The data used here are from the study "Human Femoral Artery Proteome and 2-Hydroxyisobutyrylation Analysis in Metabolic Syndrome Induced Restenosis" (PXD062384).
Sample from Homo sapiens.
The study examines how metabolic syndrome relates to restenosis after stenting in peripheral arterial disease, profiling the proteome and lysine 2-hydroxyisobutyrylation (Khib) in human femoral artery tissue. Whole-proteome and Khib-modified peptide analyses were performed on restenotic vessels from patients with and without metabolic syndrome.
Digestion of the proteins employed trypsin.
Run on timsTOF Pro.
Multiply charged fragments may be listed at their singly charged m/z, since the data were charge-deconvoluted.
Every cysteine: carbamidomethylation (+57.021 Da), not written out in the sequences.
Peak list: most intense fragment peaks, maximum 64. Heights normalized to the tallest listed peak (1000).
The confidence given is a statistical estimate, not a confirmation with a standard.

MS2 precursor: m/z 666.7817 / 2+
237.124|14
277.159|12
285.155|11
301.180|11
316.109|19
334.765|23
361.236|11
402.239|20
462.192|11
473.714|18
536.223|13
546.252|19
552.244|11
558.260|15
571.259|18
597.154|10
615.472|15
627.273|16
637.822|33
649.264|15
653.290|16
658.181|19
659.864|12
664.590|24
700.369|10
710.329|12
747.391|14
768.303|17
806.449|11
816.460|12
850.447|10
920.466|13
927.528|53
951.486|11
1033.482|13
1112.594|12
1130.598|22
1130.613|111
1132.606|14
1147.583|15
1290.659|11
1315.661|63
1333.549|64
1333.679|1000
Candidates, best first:
* KTGMM[+15.9949]DTDDFR, uncertain
* KTGM[+15.9949]MDTDDFR, uncertain
The fragments leave the site open.
Precursor neutral mass: 1331.549 Da
Annotation, taking the likeliest candidate: 552.244 is y4+; 653.290 is y5+; 768.303 is y6+